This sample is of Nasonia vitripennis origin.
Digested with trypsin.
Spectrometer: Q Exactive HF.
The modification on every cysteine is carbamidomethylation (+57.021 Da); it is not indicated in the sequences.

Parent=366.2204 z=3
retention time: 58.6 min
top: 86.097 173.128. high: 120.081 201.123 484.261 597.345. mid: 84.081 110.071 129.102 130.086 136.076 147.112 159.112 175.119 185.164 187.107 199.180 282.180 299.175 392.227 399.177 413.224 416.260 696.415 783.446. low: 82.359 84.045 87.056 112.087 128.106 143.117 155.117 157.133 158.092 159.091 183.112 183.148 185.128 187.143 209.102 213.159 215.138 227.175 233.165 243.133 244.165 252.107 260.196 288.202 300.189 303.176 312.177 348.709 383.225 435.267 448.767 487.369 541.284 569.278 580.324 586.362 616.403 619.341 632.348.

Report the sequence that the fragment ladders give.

Given a precursor m/z of 366.2204 and a charge of 3+, the neutral mass equals 1095.639 Da.

From the C-terminus, the y series, with water plus one proton (19.018) as its origin:
y1 175.119: +156.101 = R
y2 312.177: +137.058 = H
y3 413.224: +101.047 = T
y4 484.261: +71.037 = A
y5 597.345: +113.084 = L/I
y6 696.415: +99.070 = V
y7 783.446: +87.031 = S
The whole peptide (MH+) lies 313.20 above the last y ion, matching an unread stretch

Putting the steps together: [313.20]SVLATHR. This is not a full sequence. L stands for leucine or isoleucine, which have the same mass.

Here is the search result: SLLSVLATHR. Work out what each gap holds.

313.20: SLL, 313.200 by calculation
Calculated mass 1095.640 Da; observed 1095.639 Da.

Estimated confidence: 99%
What each peak is: 175.119: y1, 312.177: y2, 413.224: y3, 484.261: y4, 597.345: y5, 299.175: y5^2+, 696.415: y6, 348.709: y6^2+, 783.446: y7, 392.227: y7^2+, 448.767: y8^2+, 201.123: b2, 158.092: y1-NH3, 580.324: y5-NH3, 183.112: b2-H2O, 383.225: b4-H2O, 173.128: a2, 157.133: int. LA-CO, 159.112: int. SV-CO, 185.128: int. LA, 185.164: int. VL-CO, 187.107: int. SV, 199.180: int. LL-CO, 213.159: int. VL, 227.175: int. LL, 282.180: int. LSV-H2O, 300.189: int. LSV, 86.097: immonium L/I, 110.071: immonium H, 112.087: immonium R-NH3
Further peaks fit a co-eluting peptide: HGGFLGILQR, 3+, precursor 366.54. Ions: 252.107: b3, 303.176: y2, 399.177: b4, 416.260: y3, 569.278: b6, 586.362: y5